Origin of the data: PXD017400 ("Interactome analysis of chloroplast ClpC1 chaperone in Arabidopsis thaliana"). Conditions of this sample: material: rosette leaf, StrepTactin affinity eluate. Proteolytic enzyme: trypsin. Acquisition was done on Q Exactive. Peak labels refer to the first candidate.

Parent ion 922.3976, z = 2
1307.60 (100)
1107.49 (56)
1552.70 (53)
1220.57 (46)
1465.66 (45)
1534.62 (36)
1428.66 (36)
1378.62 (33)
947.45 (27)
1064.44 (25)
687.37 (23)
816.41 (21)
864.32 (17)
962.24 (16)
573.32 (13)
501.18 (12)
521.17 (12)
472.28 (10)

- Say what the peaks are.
  y11 = 1307.60, y9 = 1107.49, y14 = 1552.70, y10 = 1220.57, y13 = 1465.66, y12 = 1378.62, y8 = 947.45, y6 = 687.37, y7 = 816.41, y5 = 573.32, y4 = 472.28

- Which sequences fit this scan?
  SGM(+15.99)SSASLC(+57.02)MENTLDPK - almost certain, 99%

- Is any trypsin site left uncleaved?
  The peptide contains none.